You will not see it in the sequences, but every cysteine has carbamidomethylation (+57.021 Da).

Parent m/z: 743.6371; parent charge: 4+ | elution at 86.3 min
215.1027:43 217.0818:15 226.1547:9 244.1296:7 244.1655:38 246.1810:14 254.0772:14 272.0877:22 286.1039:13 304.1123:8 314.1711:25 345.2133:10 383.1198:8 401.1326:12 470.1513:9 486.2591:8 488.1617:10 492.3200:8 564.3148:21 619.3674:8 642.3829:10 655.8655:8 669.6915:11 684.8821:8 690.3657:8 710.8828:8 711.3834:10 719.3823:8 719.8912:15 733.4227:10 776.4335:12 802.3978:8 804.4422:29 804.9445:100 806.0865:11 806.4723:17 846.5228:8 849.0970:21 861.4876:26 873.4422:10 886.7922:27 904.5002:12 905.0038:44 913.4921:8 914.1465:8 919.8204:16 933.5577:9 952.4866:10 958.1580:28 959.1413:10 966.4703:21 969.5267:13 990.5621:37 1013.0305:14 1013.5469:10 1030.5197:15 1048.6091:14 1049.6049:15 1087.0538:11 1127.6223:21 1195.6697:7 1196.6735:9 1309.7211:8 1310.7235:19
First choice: VDVLEDKLKGEMMDLQHGSLFLQTPK
Estimated confidence: 0.99
Chemical formula: C131H215N33O41S2
From protein: L-lactate dehydrogenase B chain (LDHB, P07195)
Protein's organism: Homo sapiens
Order not fixed by the main ion series: D6-K7, G10-E11, M12-D14, L15-Q16, G18-L20, F21-Q23, P25-K26
Peaks accounted for:
215.10,b2
226.15,y2-H2O
244.17,y2
314.17,b3
345.21,y3
486.26,int LEDK
564.31,y10++
684.88,y12++
733.42,y6
806.09,y21+++
849.10,y22+++
873.44,y15++
886.79,y23+++
919.82,y24+++
958.16,y25+++
966.47,y17++
990.56,y9
1030.52,y18++
1087.05,y19++
1127.62,y10
Another precursor seems to contribute: DSSESIGLQNFEIAKDFVVK [z=3] - y2 246.18, y4 492.32, y7 806.47, y9 1048.61, y10 1195.67, y11 1309.72

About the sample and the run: The sample was sourced from Homo sapiens. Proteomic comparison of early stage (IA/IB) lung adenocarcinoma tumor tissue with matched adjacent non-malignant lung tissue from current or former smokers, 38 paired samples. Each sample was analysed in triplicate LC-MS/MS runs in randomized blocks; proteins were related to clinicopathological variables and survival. Recorded for this sample: material: lung tissue; clinical group: lung adenocarcinoma tumor; method: nanoLC-MS/MS, Q Exactive Plus, data-dependent, label-free. Fragmentation by HCD.